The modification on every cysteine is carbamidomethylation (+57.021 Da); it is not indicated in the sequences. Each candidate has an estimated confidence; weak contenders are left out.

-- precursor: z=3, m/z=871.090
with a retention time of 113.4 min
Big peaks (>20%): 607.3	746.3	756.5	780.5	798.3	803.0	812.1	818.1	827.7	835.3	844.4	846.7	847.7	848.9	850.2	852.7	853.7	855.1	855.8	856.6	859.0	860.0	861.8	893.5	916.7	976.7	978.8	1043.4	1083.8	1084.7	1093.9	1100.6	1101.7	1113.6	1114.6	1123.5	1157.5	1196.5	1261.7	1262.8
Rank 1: LFNTALAERDYYFNIDGTNAFR
Reliability: 0.90
Molecular formula: C119H171N31O36
Theoretical neutral mass: 2610.2503 Da
Share of listed intensity explained: 16%
Cleavages seen: 5 of 21
From protein: Uncharacterized protein (NWMN_0947, A0A0H3K7Y9)
Position in protein: 80-101
Precursor neutral mass: 2610.248 Da
Peaks accounted for:
780.5 y7
893.5 y8
798.3 y13++
976.7 y16++
803.0 b13++
916.7 b15++

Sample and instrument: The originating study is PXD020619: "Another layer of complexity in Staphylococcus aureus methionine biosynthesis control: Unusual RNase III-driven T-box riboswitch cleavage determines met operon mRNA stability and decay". Sample from Staphylococcus aureus subsp. aureus str. Newman. The sample: strain: Newman; material: cells; medium: chemically defined medium without methionine; treatment: methionine addition after methionine deprivation; dose: 10 mM methionine; time: 60 min after methionine addition; method: Orbitrap Elite, label-free. Cleavage enzyme: trypsin. Spectra were acquired by CID fragmentation. Expect fragment mass errors of up to 0.5 m/z.